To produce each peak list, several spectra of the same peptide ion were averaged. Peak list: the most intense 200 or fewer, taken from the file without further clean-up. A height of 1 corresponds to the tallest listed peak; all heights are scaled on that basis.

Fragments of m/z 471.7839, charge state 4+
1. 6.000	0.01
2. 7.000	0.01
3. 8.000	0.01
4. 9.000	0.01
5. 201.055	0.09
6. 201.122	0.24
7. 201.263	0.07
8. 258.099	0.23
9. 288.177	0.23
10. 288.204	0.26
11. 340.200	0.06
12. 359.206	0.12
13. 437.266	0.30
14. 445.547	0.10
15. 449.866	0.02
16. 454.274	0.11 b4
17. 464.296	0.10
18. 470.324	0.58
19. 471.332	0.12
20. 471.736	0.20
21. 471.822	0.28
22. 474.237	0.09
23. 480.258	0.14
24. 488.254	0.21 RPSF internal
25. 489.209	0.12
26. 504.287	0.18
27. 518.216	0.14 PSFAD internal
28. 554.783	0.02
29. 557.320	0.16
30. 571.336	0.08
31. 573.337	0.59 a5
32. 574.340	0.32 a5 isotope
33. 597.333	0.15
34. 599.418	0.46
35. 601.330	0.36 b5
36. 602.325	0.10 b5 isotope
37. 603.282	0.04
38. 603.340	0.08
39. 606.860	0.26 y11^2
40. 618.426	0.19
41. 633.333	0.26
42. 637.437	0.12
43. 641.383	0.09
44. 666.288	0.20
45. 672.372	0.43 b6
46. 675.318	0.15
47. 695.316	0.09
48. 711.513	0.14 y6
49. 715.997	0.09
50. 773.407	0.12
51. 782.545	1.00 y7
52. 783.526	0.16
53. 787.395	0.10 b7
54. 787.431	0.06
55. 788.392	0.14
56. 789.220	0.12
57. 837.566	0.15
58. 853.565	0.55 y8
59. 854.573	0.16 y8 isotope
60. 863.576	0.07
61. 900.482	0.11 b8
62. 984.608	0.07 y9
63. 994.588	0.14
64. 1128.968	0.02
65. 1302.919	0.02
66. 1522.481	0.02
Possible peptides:
* LRPSFADIMAALKPLLK: near certain
Modified residues: none
Formula: C88H150N22O21S
Share of listed intensity explained: 41%
Order not shown by the fragments: L1-S4, L12-K17

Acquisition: Organism(s): Zea mays. Fragmentation | CID.